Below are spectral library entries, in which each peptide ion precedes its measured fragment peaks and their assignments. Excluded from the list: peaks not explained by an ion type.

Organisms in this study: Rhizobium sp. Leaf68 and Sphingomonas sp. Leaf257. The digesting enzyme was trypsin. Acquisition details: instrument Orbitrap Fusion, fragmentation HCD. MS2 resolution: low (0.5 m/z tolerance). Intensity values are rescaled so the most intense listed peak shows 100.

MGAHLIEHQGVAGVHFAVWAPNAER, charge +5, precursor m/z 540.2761
120.12 11 Imm-F
159.08 20 Imm-W
175.09 9 y1
293.76 46 y5²⁺
375.20 14 y3
397.13 4 b4
489.29 30 y4
490.30 6 y4+i
509.30 11 b9²⁺ or y14³⁺
513.48 58 b15³⁺
537.82 11 b10²⁺
562.55 27 b16³⁺
586.25 100 y5
619.18 10 b18³⁺
651.48 15 b13²⁺
701.05 14 b14²⁺
752.37 3 b7
769.60 14 b15²⁺
889.50 4 b8
Certainty: very strong

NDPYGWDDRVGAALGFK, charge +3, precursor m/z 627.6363
120.06 31 Imm-F
129.09 12 y1-H2O
136.08 17 Imm-Y
147.13 11 y1
202.12 21 a2
212.11 5 b2-H2O
213.08 7 b2-NH3
230.02 23 b2
233.13 31 y4²⁺
294.25 8 y2
310.12 5 b3-NH3
327.12 8 b3
351.24 13 y3
459.89 9 y9²⁺
464.40 7 y4
517.49 55 y10²⁺
535.33 6 y5
551.36 64 y15³⁺ or b9-H2O²⁺
574.92 19 y11²⁺
606.48 5 y6
663.34 6 y7
668.06 18 y12²⁺
696.35 74 y13²⁺
768.95 7 y14-H2O²⁺
778.11 87 y14²⁺
826.69 100 y15²⁺
Certainty: very strong

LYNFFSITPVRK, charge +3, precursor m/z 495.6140
120.13 59 Imm-F
129.10 12 y1-H2O
136.08 94 Imm-Y
249.11 69 a2
277.16 9 b2
300.78 10 y5²⁺
391.19 11 b3
400.84 7 y7²⁺
402.28 7 y3
474.31 12 y8²⁺
482.37 11 y4-NH3
499.36 100 y4
500.37 12 y4+i
547.78 11 y9²⁺
600.42 68 y5
601.52 14 y5+i
604.81 17 y10²⁺
686.40 19 y11²⁺
713.53 20 y6
800.56 62 y7
801.55 16 y7+i
947.55 37 y8
948.45 8 y8+i
Certainty: very strong

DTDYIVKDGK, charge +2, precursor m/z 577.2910
129.19 41 y1-H2O
136.04 39 Imm-Y
147.11 19 y1
186.13 13 y2-H2O
187.10 14 y2-NH3
189.10 56 a2
199.07 47 b2-H2O
204.12 100 y2
217.08 43 b2
314.12 51 b3-H2O
319.17 35 y3
332.12 65 b3
411.98 34 y7²⁺
447.21 44 y4
469.35 37 y8²⁺
495.14 26 b4
519.84 36 y9²⁺
546.34 92 y5
568.52 33 p-H2O²⁺
608.18 21 b5
659.37 62 y6
660.37 15 y6+i
707.41 12 b6
822.47 49 y7
823.45 14 y7+i
937.46 51 y8
950.45 26 b8
Certainty: very strong